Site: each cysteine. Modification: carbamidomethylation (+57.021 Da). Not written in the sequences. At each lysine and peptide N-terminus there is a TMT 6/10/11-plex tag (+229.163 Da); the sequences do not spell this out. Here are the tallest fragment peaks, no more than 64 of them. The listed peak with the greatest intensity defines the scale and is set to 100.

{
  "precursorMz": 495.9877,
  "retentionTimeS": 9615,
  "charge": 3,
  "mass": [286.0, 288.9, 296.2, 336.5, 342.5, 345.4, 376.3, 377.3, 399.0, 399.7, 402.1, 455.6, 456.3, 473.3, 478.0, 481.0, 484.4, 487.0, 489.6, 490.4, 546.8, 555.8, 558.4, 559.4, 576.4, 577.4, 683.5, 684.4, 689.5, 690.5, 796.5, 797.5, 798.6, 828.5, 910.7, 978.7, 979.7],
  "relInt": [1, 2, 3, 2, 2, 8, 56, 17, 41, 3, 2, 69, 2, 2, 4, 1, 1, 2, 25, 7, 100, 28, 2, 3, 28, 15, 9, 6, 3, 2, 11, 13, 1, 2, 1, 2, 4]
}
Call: M(ox)ISLIIPPK
Assignment confidence: 95%
PTMs: oxidation on M1
Calculated mass: 1484.9406 Da
Mass error: +0.4 ppm
Bonds covered: 4 of 8
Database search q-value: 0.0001
Protein: Eukaryotic peptide chain release factor subunit 1 (ETF1, P62495)
Location: 34-42
Order taken from the database: M1-S3, I6-P8
Annotated peaks: y1 = 376.3 | y4 = 683.5 | y4++ = 342.5 | y5 = 796.5 | y5++ = 399.0 | y6++ = 455.6 | y2-NH3 = 456.3 | y7-NH3 = 979.7 | b3-H2O = 559.4 | b8-H2O++ or y8-H2O++ = 546.8 | y8++ or b8++ = 555.8

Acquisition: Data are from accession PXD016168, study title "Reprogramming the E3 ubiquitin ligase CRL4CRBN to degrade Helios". The sample was obtained from Homo sapiens. Recorded for this sample: run type: fraction series; strain: Jurkat; material: cells; health: T-cell acute lymphoblastic leukemia cell line; time: 4 hours; tmt channels: vehicle (DMSO) x3, ALV1 1 µM, ALV2 1 µM; fraction: 10. Digested with trypsin. Spectra from Orbitrap Fusion Lumos, fragmentation method CID. Fragment m/z values are accurate only to about 0.5.